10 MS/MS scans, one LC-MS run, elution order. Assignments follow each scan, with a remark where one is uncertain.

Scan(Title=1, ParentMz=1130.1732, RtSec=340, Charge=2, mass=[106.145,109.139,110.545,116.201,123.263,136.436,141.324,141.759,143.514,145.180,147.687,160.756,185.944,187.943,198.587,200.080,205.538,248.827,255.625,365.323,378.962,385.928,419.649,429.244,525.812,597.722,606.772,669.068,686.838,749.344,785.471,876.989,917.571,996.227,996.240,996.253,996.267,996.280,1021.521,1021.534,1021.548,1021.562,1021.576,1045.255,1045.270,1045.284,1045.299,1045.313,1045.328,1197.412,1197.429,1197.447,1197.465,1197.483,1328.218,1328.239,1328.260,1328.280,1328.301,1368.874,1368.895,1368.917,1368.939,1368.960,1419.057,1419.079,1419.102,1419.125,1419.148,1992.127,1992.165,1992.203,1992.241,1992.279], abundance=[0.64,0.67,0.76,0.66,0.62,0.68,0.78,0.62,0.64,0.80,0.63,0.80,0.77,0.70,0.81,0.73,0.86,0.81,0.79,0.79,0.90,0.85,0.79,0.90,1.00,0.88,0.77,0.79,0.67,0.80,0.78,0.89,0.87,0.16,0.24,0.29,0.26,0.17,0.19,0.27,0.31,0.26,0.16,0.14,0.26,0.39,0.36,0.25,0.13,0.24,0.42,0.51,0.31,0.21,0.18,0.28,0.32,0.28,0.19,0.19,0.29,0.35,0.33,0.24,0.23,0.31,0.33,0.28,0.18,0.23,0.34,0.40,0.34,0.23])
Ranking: no reliable match

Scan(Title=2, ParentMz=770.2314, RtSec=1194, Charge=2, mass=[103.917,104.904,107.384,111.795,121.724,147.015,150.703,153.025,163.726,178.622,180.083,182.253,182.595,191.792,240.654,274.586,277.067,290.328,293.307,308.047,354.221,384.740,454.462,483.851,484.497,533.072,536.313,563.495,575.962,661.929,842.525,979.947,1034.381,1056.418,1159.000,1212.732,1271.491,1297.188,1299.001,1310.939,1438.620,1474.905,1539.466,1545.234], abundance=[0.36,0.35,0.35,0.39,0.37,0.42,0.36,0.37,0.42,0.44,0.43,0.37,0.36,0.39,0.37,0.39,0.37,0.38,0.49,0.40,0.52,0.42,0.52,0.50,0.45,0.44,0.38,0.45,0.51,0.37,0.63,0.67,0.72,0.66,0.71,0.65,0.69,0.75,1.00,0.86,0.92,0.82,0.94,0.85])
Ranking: no reliable match

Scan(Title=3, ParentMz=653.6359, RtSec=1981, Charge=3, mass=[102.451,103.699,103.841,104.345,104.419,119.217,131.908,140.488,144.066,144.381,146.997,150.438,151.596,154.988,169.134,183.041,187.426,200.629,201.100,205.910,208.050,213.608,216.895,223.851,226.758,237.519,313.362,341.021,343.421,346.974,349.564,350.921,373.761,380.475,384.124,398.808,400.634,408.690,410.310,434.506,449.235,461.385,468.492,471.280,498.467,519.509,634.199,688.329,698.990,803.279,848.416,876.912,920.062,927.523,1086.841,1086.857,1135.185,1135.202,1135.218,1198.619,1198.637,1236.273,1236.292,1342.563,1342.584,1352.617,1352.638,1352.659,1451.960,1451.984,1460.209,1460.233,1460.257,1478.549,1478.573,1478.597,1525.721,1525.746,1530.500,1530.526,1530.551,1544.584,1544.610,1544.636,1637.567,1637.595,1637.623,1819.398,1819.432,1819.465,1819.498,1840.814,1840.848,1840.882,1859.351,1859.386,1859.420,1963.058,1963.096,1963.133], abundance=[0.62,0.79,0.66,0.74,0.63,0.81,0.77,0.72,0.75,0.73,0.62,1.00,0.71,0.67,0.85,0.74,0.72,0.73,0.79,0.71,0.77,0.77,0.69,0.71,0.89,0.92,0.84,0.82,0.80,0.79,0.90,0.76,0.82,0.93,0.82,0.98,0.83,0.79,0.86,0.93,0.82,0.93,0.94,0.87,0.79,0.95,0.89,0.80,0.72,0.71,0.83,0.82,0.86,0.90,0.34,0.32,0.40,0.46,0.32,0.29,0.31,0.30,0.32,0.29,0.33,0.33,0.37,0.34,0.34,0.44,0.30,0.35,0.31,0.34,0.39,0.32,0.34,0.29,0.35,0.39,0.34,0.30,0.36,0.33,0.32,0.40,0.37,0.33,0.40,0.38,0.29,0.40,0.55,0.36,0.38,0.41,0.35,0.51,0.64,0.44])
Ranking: none found

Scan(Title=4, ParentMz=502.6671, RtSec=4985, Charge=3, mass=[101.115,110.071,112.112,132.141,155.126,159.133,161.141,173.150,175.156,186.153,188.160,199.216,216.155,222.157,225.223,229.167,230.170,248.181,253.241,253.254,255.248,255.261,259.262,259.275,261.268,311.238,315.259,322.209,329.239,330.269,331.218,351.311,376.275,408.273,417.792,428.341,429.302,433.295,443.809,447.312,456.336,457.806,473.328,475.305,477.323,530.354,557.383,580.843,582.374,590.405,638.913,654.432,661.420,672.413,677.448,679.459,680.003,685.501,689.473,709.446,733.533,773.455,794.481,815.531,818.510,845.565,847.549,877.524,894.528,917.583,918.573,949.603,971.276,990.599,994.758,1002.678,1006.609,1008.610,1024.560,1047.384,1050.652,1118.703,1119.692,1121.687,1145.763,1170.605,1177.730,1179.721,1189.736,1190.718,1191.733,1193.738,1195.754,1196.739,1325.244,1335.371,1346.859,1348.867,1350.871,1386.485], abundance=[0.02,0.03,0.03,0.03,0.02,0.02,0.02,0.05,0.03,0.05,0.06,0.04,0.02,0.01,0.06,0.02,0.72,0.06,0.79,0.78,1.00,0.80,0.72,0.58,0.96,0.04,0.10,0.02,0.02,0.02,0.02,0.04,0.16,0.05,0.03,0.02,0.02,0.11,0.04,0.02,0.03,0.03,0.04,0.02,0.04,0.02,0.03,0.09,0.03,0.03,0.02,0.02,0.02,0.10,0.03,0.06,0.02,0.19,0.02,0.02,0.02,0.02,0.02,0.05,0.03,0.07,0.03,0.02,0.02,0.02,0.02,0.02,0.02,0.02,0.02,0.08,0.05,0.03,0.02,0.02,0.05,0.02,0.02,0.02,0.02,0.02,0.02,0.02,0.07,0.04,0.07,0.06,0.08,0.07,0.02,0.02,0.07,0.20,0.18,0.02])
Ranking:
#1 [TMT6plex]-LITDTK[TMT6plex]K[TMT6plex] (high)
Explained intensity: 13%
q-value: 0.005
Identified fragments: cleaved tag at 230.170, y1 at 376.275, a1 at 315.259, b4 at 672.413, y5 at 1050.652, y3²⁺ at 417.792, b2 at 456.336, y6²⁺ at 582.374, b3 at 557.383, b5 at 773.455, y4²⁺ at 475.305, a2 at 428.341, y4 at 949.603, y2 at 733.533

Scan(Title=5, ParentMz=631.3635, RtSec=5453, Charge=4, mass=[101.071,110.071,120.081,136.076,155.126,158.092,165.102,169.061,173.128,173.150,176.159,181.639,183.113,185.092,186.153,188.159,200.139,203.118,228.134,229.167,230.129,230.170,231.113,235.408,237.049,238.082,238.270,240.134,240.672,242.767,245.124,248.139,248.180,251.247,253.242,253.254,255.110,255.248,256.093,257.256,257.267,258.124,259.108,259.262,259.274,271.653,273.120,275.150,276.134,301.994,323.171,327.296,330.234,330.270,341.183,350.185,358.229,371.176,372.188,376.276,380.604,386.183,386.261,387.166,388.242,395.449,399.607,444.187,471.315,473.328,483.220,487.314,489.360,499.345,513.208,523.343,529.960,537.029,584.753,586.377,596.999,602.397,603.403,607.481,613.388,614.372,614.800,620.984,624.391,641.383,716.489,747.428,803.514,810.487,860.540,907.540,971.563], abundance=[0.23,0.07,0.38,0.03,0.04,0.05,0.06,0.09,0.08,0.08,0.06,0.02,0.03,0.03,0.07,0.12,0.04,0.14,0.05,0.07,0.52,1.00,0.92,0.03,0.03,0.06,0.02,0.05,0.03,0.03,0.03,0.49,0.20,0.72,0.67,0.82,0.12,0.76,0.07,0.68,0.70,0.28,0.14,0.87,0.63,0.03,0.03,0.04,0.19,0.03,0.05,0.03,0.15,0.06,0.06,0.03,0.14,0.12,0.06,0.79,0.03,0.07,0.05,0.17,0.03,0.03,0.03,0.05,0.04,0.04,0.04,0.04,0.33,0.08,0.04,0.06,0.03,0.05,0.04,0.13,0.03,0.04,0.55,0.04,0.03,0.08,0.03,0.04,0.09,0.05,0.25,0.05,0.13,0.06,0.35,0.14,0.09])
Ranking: no reliable match

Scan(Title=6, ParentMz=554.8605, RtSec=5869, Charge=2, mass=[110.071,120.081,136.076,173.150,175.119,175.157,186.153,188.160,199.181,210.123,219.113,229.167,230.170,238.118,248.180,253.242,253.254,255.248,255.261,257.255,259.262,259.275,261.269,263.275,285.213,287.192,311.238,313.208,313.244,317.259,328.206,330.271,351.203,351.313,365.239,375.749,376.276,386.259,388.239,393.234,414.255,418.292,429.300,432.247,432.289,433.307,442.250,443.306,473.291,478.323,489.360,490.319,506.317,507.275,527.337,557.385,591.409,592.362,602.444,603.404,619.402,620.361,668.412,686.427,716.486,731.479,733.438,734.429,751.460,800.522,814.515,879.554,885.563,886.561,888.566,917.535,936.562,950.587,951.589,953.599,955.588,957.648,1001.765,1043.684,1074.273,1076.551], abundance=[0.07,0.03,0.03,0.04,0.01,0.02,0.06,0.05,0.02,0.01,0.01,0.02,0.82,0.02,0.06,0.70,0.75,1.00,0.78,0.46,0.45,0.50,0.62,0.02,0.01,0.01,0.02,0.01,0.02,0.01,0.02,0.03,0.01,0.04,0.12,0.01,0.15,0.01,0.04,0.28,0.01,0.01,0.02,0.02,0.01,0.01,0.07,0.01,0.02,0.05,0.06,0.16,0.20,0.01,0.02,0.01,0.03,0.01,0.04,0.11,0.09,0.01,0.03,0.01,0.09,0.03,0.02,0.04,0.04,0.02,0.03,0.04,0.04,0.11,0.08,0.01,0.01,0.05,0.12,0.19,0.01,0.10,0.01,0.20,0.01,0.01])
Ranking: not identified

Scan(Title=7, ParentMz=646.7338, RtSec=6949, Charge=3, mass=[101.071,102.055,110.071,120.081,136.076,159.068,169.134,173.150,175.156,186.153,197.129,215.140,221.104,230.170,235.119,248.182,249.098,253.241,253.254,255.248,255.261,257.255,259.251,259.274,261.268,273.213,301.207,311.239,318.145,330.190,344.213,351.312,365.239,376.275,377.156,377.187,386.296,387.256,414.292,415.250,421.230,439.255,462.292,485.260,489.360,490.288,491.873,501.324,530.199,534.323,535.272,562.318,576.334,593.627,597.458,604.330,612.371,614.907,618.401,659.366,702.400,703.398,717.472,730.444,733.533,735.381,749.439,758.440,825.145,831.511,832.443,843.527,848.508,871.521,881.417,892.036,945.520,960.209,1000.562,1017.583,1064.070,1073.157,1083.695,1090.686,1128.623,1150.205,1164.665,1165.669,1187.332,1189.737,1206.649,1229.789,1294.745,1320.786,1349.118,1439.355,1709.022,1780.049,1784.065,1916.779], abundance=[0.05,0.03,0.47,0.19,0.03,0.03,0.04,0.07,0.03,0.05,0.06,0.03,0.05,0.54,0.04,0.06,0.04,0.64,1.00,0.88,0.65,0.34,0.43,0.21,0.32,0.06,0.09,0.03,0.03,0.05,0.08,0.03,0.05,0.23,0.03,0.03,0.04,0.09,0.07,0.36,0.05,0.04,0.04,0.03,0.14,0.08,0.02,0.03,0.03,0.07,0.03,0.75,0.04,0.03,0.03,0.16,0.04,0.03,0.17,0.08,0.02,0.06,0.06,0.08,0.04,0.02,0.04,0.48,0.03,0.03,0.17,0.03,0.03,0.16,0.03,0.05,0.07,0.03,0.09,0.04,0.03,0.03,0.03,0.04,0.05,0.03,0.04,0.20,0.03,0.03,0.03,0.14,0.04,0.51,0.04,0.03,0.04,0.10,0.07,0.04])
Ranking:
#1 [TMT6plex]-AISTFVIEDK[TMT6plex]K[TMT6plex] (low)
Identified fragments: cleaved tag at 230.170, y1 at 376.275, imm. F at 120.081, b1 at 301.207, b2 at 414.292, a1 at 273.213, b5 at 749.439, y2 at 733.533, a2 at 386.296, y5 at 1090.686, b3 at 501.324, b6 at 848.508, imm. E at 102.055

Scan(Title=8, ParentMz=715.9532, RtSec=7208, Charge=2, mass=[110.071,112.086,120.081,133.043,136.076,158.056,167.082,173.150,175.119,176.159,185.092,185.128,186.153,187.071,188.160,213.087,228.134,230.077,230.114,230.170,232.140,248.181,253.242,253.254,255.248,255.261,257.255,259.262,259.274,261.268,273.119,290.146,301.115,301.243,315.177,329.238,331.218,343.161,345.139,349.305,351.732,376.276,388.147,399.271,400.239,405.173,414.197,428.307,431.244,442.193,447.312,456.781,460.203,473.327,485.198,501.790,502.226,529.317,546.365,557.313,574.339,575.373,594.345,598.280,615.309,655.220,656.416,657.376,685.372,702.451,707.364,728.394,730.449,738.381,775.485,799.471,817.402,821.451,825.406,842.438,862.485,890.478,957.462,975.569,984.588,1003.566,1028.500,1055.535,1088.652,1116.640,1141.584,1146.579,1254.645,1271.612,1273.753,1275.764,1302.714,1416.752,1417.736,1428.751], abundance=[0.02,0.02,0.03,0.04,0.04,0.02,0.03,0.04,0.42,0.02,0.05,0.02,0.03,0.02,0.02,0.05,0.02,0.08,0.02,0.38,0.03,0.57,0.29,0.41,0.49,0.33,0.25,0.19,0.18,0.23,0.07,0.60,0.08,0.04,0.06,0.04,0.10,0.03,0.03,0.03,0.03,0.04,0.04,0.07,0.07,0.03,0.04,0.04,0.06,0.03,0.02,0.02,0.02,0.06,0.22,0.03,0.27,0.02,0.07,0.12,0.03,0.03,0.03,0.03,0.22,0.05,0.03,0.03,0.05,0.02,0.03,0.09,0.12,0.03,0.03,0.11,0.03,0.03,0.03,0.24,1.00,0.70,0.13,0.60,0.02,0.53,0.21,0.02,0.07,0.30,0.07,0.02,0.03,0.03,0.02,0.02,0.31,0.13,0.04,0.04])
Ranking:
#1 [TMT6plex]-VVLDSLQAK[TMT6plex] (low)
Identified fragments: cleaved tag at 230.170, y1 at 376.276, a1 at 301.243, b1 at 329.238, b2 at 428.307, y3 at 575.373, b4 at 656.416, y5 at 775.485, y2 at 447.312, b7 at 984.588

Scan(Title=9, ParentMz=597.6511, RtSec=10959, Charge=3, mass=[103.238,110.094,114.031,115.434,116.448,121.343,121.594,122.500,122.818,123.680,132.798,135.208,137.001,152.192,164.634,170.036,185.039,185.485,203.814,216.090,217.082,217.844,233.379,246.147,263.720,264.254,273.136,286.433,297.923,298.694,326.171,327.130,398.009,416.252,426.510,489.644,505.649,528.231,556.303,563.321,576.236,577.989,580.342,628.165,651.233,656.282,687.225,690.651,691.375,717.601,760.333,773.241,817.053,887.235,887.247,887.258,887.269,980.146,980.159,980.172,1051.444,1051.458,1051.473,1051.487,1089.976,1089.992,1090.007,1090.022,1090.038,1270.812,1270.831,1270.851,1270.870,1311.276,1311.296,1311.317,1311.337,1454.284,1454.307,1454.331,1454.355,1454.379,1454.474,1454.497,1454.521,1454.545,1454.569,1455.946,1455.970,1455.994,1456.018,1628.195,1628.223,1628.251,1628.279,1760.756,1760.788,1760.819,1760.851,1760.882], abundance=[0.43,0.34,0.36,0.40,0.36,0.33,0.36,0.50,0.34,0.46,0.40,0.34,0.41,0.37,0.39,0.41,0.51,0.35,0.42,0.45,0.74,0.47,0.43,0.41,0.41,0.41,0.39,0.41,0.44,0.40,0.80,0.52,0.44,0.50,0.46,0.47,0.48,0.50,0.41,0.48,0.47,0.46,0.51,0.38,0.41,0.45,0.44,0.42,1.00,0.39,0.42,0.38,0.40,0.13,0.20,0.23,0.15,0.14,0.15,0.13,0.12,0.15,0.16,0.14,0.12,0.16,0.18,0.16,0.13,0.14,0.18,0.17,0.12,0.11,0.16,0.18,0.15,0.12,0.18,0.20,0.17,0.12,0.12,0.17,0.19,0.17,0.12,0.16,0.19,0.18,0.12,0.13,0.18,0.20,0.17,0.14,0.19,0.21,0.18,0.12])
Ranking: no reliable match

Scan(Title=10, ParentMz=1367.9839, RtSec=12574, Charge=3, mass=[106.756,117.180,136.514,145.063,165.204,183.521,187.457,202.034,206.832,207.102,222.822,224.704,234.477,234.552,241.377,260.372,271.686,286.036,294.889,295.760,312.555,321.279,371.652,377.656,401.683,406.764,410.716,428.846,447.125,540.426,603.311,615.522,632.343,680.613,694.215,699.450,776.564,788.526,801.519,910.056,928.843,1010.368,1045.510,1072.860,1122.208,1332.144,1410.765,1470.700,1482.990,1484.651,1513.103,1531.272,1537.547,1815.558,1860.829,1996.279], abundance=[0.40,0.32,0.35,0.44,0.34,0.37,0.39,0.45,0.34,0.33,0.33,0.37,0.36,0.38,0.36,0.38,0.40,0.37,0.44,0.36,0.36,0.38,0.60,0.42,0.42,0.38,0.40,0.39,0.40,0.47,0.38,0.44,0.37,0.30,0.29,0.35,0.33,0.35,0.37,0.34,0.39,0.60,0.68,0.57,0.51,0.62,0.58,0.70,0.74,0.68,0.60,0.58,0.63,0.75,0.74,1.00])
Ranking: none found

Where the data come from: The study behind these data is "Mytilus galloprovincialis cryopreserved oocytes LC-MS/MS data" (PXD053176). The sample derives from Mytilus galloprovincialis. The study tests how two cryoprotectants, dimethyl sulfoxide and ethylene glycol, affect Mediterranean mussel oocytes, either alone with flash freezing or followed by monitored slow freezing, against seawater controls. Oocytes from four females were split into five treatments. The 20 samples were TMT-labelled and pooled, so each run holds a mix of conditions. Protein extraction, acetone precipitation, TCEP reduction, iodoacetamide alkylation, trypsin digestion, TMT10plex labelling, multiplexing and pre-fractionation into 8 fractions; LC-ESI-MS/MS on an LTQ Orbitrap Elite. Experimental condition: material: oocytes; multiplexed conditions: seawater control, DMSO 1.5 M, ethylene glycol 1.5 M, each cryoprotectant with flash freezing or monitored slow freezing; fraction: 6. The protease used was trypsin. What were the spectra measured on? LTQ Orbitrap Elite.